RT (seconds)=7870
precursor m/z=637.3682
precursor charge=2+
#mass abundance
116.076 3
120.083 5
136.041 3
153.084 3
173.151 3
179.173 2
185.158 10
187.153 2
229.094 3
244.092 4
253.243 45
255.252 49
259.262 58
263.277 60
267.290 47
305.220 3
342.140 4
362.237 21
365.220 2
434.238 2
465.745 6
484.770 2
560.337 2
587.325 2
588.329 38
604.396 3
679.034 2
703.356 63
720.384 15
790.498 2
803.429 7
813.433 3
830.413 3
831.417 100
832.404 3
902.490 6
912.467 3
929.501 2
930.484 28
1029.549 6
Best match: (+304.21)-GPEDQVVLL
Match confidence: very strong, 98%
Modifications: a TMTpro tag on the N-terminus | Chemical formula: C51[13C]7H97N11[15N]2O18 | Share of listed intensity explained: 43% | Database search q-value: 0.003 | Protein: DNA polymerase delta subunit 2 (Pold2, A0A9J7EZU6) | Taxon: Cricetulus griseus | Neutral mass: 1272.722 Da | Specificity: one end was not made by the enzyme
Interpreted peaks: internal DQ at 244.092 | b1 at 362.237 | a3 at 560.337 | b3 at 588.329 | b4 at 703.356 | b5 at 831.417 | a6 at 902.490 | b6-H2O at 912.467 | b6 at 930.484 | b7 at 1029.549

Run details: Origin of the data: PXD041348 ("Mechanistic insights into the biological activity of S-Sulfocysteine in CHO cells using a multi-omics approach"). Source organism: Cricetulus griseus. Recorded for this sample: run type: fraction series; strain: CHO-K1 GS; material: cells; extract: tryptic peptides, high pH reversed-phase fraction; fraction: fraction 1. The protease here was trypsin. MS used: timsTOF Pro.